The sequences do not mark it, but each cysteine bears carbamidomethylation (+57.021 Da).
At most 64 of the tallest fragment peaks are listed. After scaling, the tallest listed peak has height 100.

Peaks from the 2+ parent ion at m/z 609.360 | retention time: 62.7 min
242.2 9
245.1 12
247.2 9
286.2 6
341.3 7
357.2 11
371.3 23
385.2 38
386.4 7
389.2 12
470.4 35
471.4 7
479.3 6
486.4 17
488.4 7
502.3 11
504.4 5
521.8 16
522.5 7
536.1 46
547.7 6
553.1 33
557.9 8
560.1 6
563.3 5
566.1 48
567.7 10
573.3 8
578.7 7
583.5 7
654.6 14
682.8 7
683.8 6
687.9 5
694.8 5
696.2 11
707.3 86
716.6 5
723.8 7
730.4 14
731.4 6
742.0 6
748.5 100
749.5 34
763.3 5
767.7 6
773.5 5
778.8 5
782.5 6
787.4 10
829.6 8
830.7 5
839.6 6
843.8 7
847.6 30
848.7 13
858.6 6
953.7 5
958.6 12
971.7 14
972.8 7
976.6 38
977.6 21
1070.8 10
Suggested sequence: IKEVPYKIVE [99%]
Chemical formula: C58H96N12O16
Matched intensity: 52%
Precursor neutral mass: 1216.705 Da
Peptide ends: one end was not made by the enzyme
Order taken from the database: P5-Y6
Interpreted peaks:
242.2  b2+
247.2  y2+
371.3  b3+
470.4  b4+
486.4  b8++
488.4  y4+
536.1  b9++
553.1  y9++
730.4  b6+
748.5  y6+
749.5  y6+ isotope
829.6  y7-H2O+
830.7  y7-H2O+ isotope
847.6  y7+
848.7  y7+ isotope
858.6  b7+
953.7  b8-H2O+
958.6  y8-H2O+
971.7  b8+
972.8  b8+ isotope
976.6  y8+
977.6  y8+ isotope
1070.8  b9+

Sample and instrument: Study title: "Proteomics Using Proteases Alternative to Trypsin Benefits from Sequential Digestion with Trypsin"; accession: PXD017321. Source organism: Schizosaccharomyces pombe OY26. Recorded for this sample: strain: oy26; material: whole cell lysate; extract: in-gel digest with GluC. The proteins had been digested by Glu-C. Instrument: LTQ Orbitrap Elite; fragmentation: CID. MS2 resolution: low (0.5 m/z tolerance).